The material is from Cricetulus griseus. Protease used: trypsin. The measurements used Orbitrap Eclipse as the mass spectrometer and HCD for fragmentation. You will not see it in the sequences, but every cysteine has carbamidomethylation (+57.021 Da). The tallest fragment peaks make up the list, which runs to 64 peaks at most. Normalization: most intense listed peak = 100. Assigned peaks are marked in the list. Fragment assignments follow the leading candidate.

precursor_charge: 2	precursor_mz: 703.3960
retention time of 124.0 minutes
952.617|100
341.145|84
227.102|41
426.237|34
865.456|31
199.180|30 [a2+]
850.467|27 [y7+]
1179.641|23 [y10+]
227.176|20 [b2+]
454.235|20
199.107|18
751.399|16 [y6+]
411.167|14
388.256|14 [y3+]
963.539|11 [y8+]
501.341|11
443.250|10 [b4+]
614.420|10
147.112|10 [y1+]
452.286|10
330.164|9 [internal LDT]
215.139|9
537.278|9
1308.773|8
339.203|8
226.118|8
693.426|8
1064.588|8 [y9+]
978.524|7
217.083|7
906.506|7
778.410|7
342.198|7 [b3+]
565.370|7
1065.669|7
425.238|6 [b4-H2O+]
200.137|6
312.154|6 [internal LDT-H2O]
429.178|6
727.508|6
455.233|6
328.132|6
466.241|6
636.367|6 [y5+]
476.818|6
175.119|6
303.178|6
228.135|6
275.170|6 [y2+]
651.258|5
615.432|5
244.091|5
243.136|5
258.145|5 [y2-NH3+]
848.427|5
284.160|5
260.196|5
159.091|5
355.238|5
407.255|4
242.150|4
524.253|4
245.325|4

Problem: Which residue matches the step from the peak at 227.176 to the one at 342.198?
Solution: The spacing comes out at 115.022. That corresponds to aspartate (D), residue mass 115.027.

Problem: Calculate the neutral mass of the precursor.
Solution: A neutral mass of 1404.777 Da follows from (m/z − 1.00728) × 2.

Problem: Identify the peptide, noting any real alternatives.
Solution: LLDTIVDTFLQK
How sure: confident, 99%

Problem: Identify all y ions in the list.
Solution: y1, y2, y3, y5, y6, y7, y8, y9 and y10.